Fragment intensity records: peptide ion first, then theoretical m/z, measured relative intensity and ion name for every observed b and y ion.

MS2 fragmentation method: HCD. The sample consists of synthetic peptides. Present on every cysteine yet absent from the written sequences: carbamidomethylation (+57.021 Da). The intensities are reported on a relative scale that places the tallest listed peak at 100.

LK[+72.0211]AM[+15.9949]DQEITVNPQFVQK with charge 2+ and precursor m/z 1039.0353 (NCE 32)
147.113 20 y1
275.171 33 y2
314.207 62 b2
374.240 20 y3
385.245 35 b3
521.308 22 y4
532.280 16 b4
647.307 8 b5
649.367 8 y5
746.420 100 y6
773.399 8 y13^2+
775.365 13 b6
852.419 9 b14^2+
860.462 52 y7
904.408 16 b7
959.531 29 y8
1060.579 25 y9
1118.540 6 b9
1173.663 8 y10

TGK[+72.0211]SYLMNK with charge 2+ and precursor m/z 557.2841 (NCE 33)
147.113 19 y1
159.076 17 b2
261.156 48 y2
359.193 40 b3
392.196 40 y3
446.225 5 b4
478.250 11 y7^2+
505.280 24 y4
506.760 1 y8^2+
609.288 3 b5
668.344 25 y5
722.372 3 b6
755.376 100 y6
853.412 1 b7
955.492 22 y7
1012.513 19 y8

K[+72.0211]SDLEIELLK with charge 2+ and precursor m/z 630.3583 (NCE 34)
147.113 100 y1
260.197 33 y2
288.155 30 b2
373.281 24 y3
403.182 30 b3
429.271 16 y7^2+
502.324 17 y4
615.408 15 y5
744.450 22 y6
857.534 27 y7
972.561 68 y8
1059.593 72 y9

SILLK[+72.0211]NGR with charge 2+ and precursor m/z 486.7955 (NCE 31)
175.119 22 y1
201.123 74 b2
232.140 5 y2
273.653 1 y4^2+
314.207 21 b3
330.195 10 y5^2+
346.183 23 y3
371.229 1 b6^2+
386.737 19 y6^2+
427.292 7 b4
546.299 59 y4
659.383 71 y5
772.468 100 y6

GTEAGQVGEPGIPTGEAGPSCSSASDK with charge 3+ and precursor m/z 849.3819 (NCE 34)
147.113 12 y1
159.076 13 b2
262.140 10 y2
288.119 16 b3
349.172 13 y3
359.156 18 b4
469.698 36 y9^2+
498.209 10 y10^2+
507.241 18 y5
533.727 8 y11^2+
544.236 9 b6
594.273 23 y6
643.305 18 b7
725.809 78 y15^2+
754.304 14 y7
829.369 16 b9
841.336 21 y8
859.388 21 y18^2+
938.388 85 y9
995.410 100 y10
1066.447 54 y11
1096.527 35 b12
1195.490 12 y12
1252.511 33 y13
1353.559 16 y14
1450.611 65 y15

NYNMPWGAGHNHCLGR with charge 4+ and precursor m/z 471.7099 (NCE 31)
175.119 47 y1
232.140 9 y2
253.131 2 y4^2+
278.114 46 b2
298.477 1 y7^3+
317.484 1 y8^3+
321.661 5 y5^2+
341.163 13 y9^3+
345.224 10 y3
360.170 9 y10^3+
378.682 8 y6^2+
392.156 20 b3
447.212 20 y7^2+
454.548 61 y12^3+
475.722 32 y8^2+
498.228 2 y13^3+
505.255 15 y4
511.241 16 y9^2+
523.197 10 b4
536.242 1 y14^3+
539.752 100 y10^2+
570.573 2 b15^3+
590.596 1 y15^3+
620.250 5 b5
632.791 49 y11^2+
642.314 20 y5
681.318 57 y12^2+
690.289 1 b12^2+
756.357 31 y6
863.350 1 b7
893.416 4 y7
950.437 5 y8
1021.474 3 y9
1078.496 11 y10
1264.575 1 y11

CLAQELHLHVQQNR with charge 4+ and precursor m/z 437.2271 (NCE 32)
175.119 100 y1
261.140 8 y6^3+
273.143 21 y4^2+
274.122 52 b2
289.162 13 y2
344.521 13 y8^3+
391.207 18 y6^2+
417.220 66 y3
426.705 4 b7^2+
447.749 33 y7^2+
467.916 12 y11^3+
473.218 9 b4
483.247 9 b8^2+
491.595 53 y12^3+
516.278 47 y8^2+
545.279 25 y4
551.777 5 b9^2+
572.820 32 y9^2+
601.311 15 b10^2+
602.260 4 b5
637.342 100 y10^2+
644.347 37 y5
665.340 9 b11^2+
701.371 7 y11^2+
781.406 50 y6
894.490 19 y7
965.487 1 b8

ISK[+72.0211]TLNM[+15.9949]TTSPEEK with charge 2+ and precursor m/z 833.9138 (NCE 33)
147.113 9 y1
201.123 7 b2
276.155 23 y2
401.239 10 b3
405.198 4 y3
502.251 100 y4
502.287 15 b4
526.732 2 y9^2+
583.274 1 y10^2+
589.283 39 y5
615.371 2 b5
633.798 1 y11^2+
690.330 23 y6
729.414 1 b6
733.856 3 y12^2+
791.378 28 y7
876.450 2 b7
938.414 17 y8
1052.456 43 y9
1165.541 29 y10
1266.588 38 y11
1466.704 4 y12
1553.736 3 y13

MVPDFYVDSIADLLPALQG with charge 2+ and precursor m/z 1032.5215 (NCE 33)
204.098 34 y2
231.116 8 b2
317.182 27 y3
388.219 3 y4
443.196 1 b4
485.272 100 y5
590.264 5 b5
598.356 12 y6
753.328 14 b6
852.396 9 b7
967.423 3 b8
1054.455 4 b9
1167.539 4 b10
1238.576 3 b11
1353.603 9 b12
1466.687 4 b13

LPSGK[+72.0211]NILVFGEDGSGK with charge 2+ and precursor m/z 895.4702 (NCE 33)
147.113 16 y1
204.134 18 y2
211.144 22 b2
291.166 17 y3
298.176 6 b3
348.188 51 y4
355.198 6 b4
463.215 29 y5
555.314 9 b5
592.257 11 y6
649.279 62 y7
669.357 51 b6
746.886 3 y14^2+
782.441 31 b7
796.347 100 y8
838.928 25 y16^2+
895.416 51 y9
994.593 10 b9
1008.500 70 y10
1121.584 20 y11
1141.662 3 b10
1235.627 32 y12
1435.743 4 y13
1492.764 10 y14
1579.796 18 y15